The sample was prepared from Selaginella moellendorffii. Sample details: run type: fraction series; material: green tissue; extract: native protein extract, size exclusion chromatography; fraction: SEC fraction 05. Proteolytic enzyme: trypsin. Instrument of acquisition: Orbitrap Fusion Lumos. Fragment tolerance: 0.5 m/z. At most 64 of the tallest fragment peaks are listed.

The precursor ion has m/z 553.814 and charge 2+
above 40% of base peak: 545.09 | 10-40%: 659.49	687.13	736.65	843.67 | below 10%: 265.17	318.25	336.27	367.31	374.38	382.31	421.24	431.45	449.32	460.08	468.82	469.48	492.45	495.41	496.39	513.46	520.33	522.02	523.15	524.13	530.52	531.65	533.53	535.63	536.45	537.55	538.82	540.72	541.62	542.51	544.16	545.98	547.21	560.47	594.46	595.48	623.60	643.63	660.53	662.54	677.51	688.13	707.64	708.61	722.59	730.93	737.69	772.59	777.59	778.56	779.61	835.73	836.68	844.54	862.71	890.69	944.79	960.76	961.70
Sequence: LGTGALVQGYK
Conf.: confident
Modifications: none | Elemental formula: C50H83N13O15 | Calculated mass: 1105.6132 Da | Bonds covered: 5 of 10 | Measured neutral mass: 1105.613 Da
Fragment matches: y3 = 367.31; b6 = 513.46; p-H2O++ = 545.09; y5 = 594.46; y5 iso1 = 595.48; y6 = 707.64; y6 iso1 = 708.61; b8-H2O = 722.59; y8 = 835.73; y8 iso1 = 836.68; b10 = 960.76